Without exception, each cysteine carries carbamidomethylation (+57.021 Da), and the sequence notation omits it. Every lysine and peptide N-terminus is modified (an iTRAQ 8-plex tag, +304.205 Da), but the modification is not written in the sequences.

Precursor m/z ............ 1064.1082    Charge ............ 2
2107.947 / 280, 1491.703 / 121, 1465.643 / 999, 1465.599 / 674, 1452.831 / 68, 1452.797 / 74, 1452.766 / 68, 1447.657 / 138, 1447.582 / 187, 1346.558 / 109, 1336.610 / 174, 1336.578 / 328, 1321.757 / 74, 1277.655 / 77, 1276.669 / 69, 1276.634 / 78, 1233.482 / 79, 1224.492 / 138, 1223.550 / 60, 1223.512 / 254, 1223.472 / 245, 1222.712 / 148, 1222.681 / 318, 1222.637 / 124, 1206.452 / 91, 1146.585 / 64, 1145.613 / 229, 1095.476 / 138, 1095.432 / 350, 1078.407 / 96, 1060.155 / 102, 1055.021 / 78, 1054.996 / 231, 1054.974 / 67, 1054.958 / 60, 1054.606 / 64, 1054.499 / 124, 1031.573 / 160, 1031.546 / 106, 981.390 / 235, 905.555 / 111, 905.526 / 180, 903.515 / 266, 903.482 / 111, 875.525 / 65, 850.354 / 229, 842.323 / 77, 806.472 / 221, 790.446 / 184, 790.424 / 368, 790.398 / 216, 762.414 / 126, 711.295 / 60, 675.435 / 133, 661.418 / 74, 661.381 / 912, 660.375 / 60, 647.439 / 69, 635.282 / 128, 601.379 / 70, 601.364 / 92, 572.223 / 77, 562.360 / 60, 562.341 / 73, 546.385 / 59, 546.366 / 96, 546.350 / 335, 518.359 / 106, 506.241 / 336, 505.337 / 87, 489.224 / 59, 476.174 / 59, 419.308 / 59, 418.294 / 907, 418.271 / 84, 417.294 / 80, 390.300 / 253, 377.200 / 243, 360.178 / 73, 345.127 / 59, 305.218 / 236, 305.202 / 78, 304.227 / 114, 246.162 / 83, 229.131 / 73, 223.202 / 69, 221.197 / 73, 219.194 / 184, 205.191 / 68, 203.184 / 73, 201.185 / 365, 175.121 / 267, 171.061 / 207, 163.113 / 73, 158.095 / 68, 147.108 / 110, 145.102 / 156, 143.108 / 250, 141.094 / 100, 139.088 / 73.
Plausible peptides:
  LSGIMVPAPIQDLEALR, 98%
Modified residues: only the fixed ones | Molecular formula: C88[13C]7H163N24[15N]O27S | Calculated monoisotopic mass: 2126.2076 Da | Precursor mass error: -2.7 ppm | Share of listed intensity explained: 22% | Bond coverage: 9 of 16 | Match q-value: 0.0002 | Protein's organism: Mus musculus | Neutral mass: 2126.202 Da | Residues the ladder does not order: P7-A8, P9-D12, L13-L16
Assigned peaks: 158.095 [y1-17]; 175.121 [y1]; 390.300 [a1]; 418.294 [b1]; 505.337 [b2]; 562.341 [b3]; 601.364 [y5]; 647.439 [a4]; 661.381 [y12^2]; 675.435 [b4]; 806.472 [b5]; 905.555 [b6]; 1054.606 [y9]; 1222.681 [y11]; 1321.757 [y12]; 1452.797 [y13]

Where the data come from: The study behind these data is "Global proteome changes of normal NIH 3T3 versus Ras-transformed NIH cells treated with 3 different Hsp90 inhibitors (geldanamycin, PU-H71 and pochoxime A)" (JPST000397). Sample: Mus musculus. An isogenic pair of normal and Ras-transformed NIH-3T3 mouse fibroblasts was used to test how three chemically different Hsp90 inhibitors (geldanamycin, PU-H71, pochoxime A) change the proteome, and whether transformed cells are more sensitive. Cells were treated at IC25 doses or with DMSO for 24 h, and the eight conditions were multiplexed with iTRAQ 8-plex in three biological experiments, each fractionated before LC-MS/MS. For digestion, trypsin was used. Instrument | TripleTOF 5600.